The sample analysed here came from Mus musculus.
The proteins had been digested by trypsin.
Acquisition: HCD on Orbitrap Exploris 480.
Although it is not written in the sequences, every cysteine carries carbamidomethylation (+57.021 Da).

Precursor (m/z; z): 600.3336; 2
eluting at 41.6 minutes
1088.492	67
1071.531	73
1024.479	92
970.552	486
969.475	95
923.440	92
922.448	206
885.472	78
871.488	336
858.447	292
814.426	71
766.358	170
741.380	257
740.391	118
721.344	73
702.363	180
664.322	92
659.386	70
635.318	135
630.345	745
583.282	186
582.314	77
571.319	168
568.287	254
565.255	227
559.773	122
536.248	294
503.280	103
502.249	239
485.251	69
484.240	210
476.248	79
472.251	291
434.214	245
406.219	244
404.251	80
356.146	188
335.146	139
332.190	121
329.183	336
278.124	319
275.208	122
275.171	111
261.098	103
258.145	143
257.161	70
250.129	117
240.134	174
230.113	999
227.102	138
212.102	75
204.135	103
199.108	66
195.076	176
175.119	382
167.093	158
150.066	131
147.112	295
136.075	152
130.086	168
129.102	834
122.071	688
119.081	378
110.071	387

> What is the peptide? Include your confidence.
TQVLQPEEKK [high]

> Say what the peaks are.
y(1) +K 147.11
y(2) +K 275.21
y(3) +E 404.25
y(5) +PE 630.35
y(7) +LQ 871.49
y(8) +V 970.55
b(2) +TQ 230.11
b(3) +V 329.18
y(1)-18 129.10
y(1)-17 130.09
y(6)-18 740.39
y(6)-17 741.38
b(2)-18 212.10
int. PEE 356.15
int. PEEK 484.24

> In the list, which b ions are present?
b2 and b3.

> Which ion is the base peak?
The peak at m/z 230.113 is the ion b(2), which here means the first 2 residues (TQ), charge 1+.